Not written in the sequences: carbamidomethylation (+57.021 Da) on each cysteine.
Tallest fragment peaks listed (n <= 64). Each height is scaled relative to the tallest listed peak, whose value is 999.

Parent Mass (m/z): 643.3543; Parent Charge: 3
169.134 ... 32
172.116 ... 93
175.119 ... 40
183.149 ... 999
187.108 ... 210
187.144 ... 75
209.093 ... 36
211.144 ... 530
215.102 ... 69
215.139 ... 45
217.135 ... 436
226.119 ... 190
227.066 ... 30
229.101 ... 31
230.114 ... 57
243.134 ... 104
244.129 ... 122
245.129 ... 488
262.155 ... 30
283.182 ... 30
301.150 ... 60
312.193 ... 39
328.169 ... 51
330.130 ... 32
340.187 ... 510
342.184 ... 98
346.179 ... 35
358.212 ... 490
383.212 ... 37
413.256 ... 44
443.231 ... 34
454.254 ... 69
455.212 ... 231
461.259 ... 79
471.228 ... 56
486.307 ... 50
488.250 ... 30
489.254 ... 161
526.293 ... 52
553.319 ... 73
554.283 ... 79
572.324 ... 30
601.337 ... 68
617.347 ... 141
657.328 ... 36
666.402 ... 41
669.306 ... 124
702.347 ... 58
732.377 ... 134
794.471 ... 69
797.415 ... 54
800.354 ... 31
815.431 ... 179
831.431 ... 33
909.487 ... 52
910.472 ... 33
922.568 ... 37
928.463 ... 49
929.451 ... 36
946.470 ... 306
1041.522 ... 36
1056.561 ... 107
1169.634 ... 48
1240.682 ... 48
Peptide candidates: {"MLTITQALFDQIVAHAR": "99%"}
Theoretical neutral mass: 1927.0350 Da
Error: +3.2 ppm
Explained intensity: 21%
Bonds covered: 12 of 16
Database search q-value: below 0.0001
Protein: M67 family metallopeptidase (OGH68_13205, A0ABY6I5S4)
Order not shown by the fragments: M1-L2, I4-Q6, H15-A16
Marked peaks: 245.129 is b_2; 217.135 is a_2; 1056.561 is y_9; 553.319 is y_5; 454.254 is y_4; 794.471 is y_7; 301.150 is internal TQA; 909.487 is y_8; 328.169 is b_3-H2O; 1169.634 is y_10; 1240.682 is y_11; 666.402 is y_6; 175.119 is y_1; 383.212 is y_3; 346.179 is b_3

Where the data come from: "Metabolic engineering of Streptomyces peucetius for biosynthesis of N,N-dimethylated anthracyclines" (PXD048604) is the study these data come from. Species: Streptomyces peucetius subsp. caesius. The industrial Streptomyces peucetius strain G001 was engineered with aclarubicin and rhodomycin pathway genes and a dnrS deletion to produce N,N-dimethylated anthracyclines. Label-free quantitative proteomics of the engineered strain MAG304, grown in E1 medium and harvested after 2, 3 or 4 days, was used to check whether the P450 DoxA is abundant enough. Protease used: trypsin. Peptides were fragmented with HCD and the spectra were recorded on Q Exactive HF.